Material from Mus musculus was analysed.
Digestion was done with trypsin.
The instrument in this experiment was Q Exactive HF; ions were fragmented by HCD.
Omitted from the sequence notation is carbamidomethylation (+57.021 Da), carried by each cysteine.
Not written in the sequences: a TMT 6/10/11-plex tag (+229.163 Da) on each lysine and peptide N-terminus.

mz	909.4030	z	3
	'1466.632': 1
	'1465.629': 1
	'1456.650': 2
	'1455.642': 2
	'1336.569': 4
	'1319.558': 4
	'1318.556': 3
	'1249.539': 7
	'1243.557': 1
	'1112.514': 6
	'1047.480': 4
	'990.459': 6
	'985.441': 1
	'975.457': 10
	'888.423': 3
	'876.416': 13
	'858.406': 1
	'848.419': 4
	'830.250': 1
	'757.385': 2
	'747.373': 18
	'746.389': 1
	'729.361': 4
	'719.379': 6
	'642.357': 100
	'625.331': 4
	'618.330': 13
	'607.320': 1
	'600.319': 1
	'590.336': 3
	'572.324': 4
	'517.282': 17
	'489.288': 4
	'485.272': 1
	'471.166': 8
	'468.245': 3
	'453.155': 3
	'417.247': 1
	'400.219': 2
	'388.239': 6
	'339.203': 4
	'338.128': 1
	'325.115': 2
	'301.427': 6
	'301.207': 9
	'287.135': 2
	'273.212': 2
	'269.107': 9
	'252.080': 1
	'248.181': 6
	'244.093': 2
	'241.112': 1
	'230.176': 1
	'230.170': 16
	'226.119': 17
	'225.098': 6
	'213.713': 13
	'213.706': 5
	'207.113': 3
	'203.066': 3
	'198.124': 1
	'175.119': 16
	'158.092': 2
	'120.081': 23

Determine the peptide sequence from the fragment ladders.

Charge 3+ and m/z 909.4030 put the neutral mass of the precursor at 2725.187 Da.

Beginning at water plus a proton (19.018), read the y ions from the C-terminus:
y1 175.119: +156.101 = R
y3 417.247: +242.128 = tentatively E + L/I, order unknown
y5 642.357: +225.110 = tentatively P + Q, order unknown
y6 757.385: +115.028 = D
y7 888.423: +131.038 = M
y8 975.457: +87.034 = S
y9 1112.514: +137.057 = H
y10 1243.557: +131.043 = M
Last y ion to MH+: 1482.64 = a gap of unknown composition

In the b series, reading runs from the N-terminus and begins at a proton (1.007):
b1 301.207: +300.200 = A with the terminal +229.16
b2 388.239: +87.032 = S
b3 517.282: +129.043 = E
b4 618.330: +101.048 = T
b5 747.373: +129.043 = E
b6 876.416: +129.043 = E
b7 990.459: +114.043 = N
b8 1047.480: +57.021 = G
b10 1249.539: +202.059 = tentatively A + M, or D + S, order unknown
b11 1336.569: +87.030 = S

Joining the ladders at b 1336.569 and y 1243.557: 147.08 = F

From these steps alone: ASETEENG[gap 202.059]SFMHSMD[gap 225.110][gap 242.128]R.

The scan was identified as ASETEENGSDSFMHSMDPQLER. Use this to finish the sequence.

SD accounts for the 202.059 gap (calc. 202.059).
PQ accounts for the 225.110 gap (calc. 225.111).
LE accounts for the 242.128 gap (calc. 242.127).
Total: 2725.180 Da calculated, 2725.187 Da from the precursor.

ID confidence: very high
Assignments: 175.119 -> y1, 417.247 -> y3, 642.357 -> y5, 757.385 -> y6, 888.423 -> y7, 975.457 -> y8, 1112.514 -> y9, 1243.557 -> y10, 301.207 -> b1, 388.239 -> b2, 517.282 -> b3, 618.330 -> b4, 747.373 -> b5, 876.416 -> b6, 990.459 -> b7, 1047.480 -> b8, 1249.539 -> b10, 1336.569 -> b11, 158.092 -> y1-NH3, 287.135 -> y2-NH3, 400.219 -> y3-NH3, 625.331 -> y5-NH3, 600.319 -> b4-H2O, 729.361 -> b5-H2O, 858.406 -> b6-H2O, 1318.556 -> b11-H2O, 1465.629 -> b12-H2O, 273.212 -> a1, 489.288 -> a3, 590.336 -> a4, 719.379 -> a5, 848.419 -> a6, 198.124 -> int PQ-CO, 203.066 -> int SD, 225.098 -> int HS, 226.119 -> int PQ, 241.112 -> int MH-CO, 244.093 -> int EN, 269.107 -> int MH, 339.203 -> int PQL, 468.245 -> int PQLE, 471.166 -> int HSMD, 120.081 -> immonium F, 230.170 -> tag ion, 1319.558 -> b11-H2O isotope, 1466.632 -> b12-H2O isotope